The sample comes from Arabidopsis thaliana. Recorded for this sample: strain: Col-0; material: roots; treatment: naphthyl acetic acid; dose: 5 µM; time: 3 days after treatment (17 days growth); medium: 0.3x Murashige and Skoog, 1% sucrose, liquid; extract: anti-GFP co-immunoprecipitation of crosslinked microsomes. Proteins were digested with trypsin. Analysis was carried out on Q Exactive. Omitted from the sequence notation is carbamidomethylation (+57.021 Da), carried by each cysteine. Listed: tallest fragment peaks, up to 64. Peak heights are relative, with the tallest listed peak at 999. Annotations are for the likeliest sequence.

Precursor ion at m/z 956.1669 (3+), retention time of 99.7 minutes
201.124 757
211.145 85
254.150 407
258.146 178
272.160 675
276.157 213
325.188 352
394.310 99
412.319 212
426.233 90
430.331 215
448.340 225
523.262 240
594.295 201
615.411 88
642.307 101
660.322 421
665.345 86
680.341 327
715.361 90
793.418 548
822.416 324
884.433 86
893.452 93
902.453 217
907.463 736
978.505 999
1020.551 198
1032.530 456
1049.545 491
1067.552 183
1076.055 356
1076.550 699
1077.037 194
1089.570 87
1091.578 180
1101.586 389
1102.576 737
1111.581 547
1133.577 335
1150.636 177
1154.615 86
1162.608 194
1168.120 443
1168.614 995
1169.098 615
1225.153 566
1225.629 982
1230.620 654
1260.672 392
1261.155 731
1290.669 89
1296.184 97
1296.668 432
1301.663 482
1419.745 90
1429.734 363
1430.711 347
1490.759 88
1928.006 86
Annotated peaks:
201.124,LS internal
254.150,b3-H2O
258.146,y3-H2O
272.160,b3
276.157,y3
325.188,b4-H2O
426.233,b5-H2O
642.307,b7-H2O
660.322,b7
715.361,b14^2
884.433,b9-H2O
902.453,b9
1032.530,b20^2
1067.552,b21-NH3^2
1076.055,b21^2
1076.550,b21^2 13C
1101.586,b11
1102.576,b22-H2O^2
1111.581,b22^2
1168.120,b23^2
1168.614,y12
1225.153,b24^2
1230.620,b12
1260.672,b25^2
1296.184,b26^2
1301.663,b13
1419.745,y15-H2O
1429.734,b14
Likeliest peptide: LASATTDLEKAEAQIGVEVHSAINAALSG
Assignment confidence: near certain
Next best: none found
Mods: none
Error: +2.4 ppm
Intensity explained: 53%
Cleavages seen: 15 of 28
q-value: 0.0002
Protein's organism: Arabidopsis thaliana
Precursor neutral mass: 2865.479 Da